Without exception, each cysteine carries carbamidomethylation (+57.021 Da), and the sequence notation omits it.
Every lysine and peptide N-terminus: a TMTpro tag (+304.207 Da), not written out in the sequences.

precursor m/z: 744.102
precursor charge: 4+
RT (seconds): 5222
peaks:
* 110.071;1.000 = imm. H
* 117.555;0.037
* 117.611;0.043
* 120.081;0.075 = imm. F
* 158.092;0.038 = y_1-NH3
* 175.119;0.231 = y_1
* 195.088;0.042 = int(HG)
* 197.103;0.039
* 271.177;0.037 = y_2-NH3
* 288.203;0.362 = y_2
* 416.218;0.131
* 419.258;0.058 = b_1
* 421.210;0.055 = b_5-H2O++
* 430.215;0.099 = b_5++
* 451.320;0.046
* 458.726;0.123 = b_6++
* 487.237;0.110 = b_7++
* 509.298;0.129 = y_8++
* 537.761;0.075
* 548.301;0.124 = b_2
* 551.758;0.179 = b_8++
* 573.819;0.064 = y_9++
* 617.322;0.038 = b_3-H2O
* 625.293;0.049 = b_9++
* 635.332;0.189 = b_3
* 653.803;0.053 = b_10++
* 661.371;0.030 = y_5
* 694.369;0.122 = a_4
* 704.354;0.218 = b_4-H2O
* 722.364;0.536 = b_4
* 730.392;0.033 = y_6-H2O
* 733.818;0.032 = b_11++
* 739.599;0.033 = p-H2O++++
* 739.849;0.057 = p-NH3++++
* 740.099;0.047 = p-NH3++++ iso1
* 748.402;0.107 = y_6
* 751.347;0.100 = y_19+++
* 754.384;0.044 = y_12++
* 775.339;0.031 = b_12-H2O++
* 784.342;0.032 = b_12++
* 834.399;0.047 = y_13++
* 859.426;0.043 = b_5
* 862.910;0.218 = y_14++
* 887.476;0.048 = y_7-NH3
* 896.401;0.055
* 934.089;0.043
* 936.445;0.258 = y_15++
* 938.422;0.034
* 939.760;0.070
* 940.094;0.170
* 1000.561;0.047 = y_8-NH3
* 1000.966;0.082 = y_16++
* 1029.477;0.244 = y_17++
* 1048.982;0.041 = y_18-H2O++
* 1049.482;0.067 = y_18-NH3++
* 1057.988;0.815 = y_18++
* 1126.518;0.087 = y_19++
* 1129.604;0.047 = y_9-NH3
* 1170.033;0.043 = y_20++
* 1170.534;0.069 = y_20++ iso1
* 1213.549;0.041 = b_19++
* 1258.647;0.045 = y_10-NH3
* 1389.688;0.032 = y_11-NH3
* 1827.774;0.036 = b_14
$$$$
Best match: NESSHGGEFGCTMEELRSLMELR (confidence 99%)
Chemical formula: C116[13C]7H198N34[15N]2O43S3
Explained intensity: 90%
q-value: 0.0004
From protein: Plasma membrane calcium-transporting ATPase 2 (Atp2b2, Q9R0K7)
Position in protein: 16-38
Organism: Mus musculus
Neutral mass: 2972.379 Da
Residues whose order the peaks leave open: M13-E14, L16-R17, M20-E21

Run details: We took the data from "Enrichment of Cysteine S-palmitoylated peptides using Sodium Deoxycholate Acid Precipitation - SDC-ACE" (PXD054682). The study's record names Acyrthosiphon pisum and Mus musculus. Sample details: material: tissue membrane protein fraction (pooled TMT mix of six tissues); tmt channels: kidney, heart, brain, liver, brown adipose tissue, white adipose tissue (2 replicates each), tissue mixture; extract: SDC-ACE enriched de-palmitoylated peptides; method: TMTpro labelling, high pH RP fractionation, Orbitrap Exploris 480, HCD; fraction: high pH fraction 04. The digest was prepared with trypsin. MS/MS fragmentation: HCD.